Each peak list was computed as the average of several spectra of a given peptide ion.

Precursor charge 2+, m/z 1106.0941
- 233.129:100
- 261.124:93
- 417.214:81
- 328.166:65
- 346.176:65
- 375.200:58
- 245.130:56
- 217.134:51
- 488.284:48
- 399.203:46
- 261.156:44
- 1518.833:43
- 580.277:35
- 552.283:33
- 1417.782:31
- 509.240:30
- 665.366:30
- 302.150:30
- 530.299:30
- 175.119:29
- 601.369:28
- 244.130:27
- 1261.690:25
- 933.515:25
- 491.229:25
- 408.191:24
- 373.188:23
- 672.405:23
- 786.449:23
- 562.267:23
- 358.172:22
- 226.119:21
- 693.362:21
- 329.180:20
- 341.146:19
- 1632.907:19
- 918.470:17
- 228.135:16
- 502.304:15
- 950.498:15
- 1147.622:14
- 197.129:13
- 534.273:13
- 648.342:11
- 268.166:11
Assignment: YPFTAITGVNTLFNALLNNK
Conf.: 99%
Modified residues: none; Elemental formula: C103H159N25O29; Explained intensity: 81%
Peak annotations:
261.16: y2
375.20: y3
488.28: y4
601.37: y5
672.41: y6
786.45: y7
933.52: y8
1261.69: y11
1417.78: y13
1518.83: y14
261.12: b2
408.19: b3
509.24: b4
580.28: b5
693.36: b6
950.50: b9
244.13: y2-NH3
358.17: y3-NH3
491.23: b4-H2O
562.27: b5-H2O
233.13: a2
552.28: a5
665.37: a6
217.13: int. PF-CO
228.14: int. LN
245.13: int. PF
328.17: int. PFT-H2O
329.18: int. NTL
346.18: int. PFT
417.21: int. PFTA
530.30: int. PFTAI

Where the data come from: Biological source: Escherichia coli. Fragment ions were generated by HCD.